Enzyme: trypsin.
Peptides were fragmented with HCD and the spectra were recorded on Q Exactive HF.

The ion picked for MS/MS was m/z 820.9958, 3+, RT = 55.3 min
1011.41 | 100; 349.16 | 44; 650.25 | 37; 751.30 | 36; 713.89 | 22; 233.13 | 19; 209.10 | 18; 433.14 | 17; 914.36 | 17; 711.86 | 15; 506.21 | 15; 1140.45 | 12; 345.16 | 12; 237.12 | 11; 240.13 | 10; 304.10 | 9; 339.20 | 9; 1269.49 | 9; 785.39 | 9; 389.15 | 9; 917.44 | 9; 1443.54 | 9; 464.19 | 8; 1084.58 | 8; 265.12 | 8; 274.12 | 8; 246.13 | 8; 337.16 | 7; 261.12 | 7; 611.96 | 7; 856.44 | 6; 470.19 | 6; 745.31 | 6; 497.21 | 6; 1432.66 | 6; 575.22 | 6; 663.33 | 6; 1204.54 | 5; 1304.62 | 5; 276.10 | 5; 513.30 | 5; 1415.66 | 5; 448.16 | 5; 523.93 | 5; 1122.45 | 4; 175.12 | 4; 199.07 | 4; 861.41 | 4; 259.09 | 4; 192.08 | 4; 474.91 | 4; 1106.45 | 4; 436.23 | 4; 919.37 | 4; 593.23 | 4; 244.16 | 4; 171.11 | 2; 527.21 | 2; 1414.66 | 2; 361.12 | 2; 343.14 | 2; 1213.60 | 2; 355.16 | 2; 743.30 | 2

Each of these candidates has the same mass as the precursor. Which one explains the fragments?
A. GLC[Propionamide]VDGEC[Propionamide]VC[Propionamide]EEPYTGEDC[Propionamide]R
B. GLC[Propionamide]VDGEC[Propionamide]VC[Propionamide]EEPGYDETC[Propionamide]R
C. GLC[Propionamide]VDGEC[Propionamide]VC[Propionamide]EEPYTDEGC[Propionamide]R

A, peptide GLC[Propionamide]VDGEC[Propionamide]VC[Propionamide]EEPYTGEDC[Propionamide]R. The counts of b and y ions that match are 16 for A, 12 for B and 14 for C.

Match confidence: high, 99%
Assignments:
- 175.12: y1
- 349.16: y2
- 464.19: y3
- 593.23: y4
- 650.25: y5
- 751.30: y6
- 914.36: y7
- 1011.41: y8
- 506.21: y8(2+)
- 1140.45: y9
- 1269.49: y10
- 1443.54: y11
- 171.11: b2
- 345.16: b3
- 745.31: b7
- 919.37: b8
- 575.22: y4-H2O
- 497.21: y8-H2O(2+)
- 1122.45: y9-H2O
- 233.13: PY-CO internal
- 237.12: YT-CO internal
- 246.13: C[Propionamide]V-CO internal
- 259.09: EE internal
- 261.12: PY internal
- 265.12: YT internal
- 274.12: C[Propionamide]V internal
- 276.10: EC[Propionamide]-CO internal
- 304.10: EC[Propionamide] internal
- 361.12: GEC[Propionamide] internal
- 389.15: C[Propionamide]VD internal
- 433.14: C[Propionamide]EE internal
- 448.16: C[Propionamide]VC[Propionamide] internal